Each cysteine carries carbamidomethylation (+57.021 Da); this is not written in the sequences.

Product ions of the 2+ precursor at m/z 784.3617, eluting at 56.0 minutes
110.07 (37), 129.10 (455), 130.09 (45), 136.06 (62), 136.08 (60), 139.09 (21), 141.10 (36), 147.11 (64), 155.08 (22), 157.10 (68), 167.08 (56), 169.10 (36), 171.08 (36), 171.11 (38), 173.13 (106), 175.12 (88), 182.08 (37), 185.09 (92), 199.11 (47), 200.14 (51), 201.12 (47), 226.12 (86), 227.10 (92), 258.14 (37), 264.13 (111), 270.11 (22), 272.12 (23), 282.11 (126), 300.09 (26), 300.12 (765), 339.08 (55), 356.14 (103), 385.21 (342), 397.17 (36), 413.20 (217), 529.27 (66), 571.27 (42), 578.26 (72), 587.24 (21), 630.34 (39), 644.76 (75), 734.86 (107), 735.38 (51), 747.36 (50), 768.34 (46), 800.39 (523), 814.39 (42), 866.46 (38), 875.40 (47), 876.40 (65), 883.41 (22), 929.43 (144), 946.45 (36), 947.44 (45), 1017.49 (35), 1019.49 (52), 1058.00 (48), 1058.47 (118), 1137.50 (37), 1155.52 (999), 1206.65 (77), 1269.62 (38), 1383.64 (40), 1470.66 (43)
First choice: PSDLPEEPSSPQER
How sure: firm
Could also be: none found
PTMs: none | Elemental formula: C65H102N18O27 | Calculated mass: 1566.7162 Da | Precursor error: -4.7 ppm | Intensity explained: 64% | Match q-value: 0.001 | Precursor neutral mass: 1566.709 Da | Peptide ends: one end was not made by the enzyme | Order not shown by the fragments: P8-S10, P11-E13
Peak assignments: 157.10 [a2] | 167.08 [b2-H2O] | 175.12 [y1] | 185.09 [b2] | 199.11 [int. PE-CO] | 226.12 [int. PQ] | 227.10 [int. PE] | 272.12 [a3] | 282.11 [b3-H2O] | 300.12 [b3] | 356.14 [int. PEE] | 385.21 [a4] | 413.20 [b4] | 529.27 [y4] | 578.26 [y10++] | 768.34 [b7] | 800.39 [y7] | 929.43 [y8] | 1058.47 [y9] | 1137.50 [y10-H2O] | 1155.52 [y10] | 1383.64 [y12] | 1470.66 [y13]

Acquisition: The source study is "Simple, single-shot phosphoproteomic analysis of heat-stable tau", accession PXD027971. The study covers Macaca mulatta and Rattus norvegicus. Sample conditions: material: dorsolateral prefrontal cortex; time: 7 years of age; age group: young; extract: heat-stable fraction, TiO2 phosphopeptide enrichment. Digest: trypsin. Measurements were performed with Q Exactive as the instrument.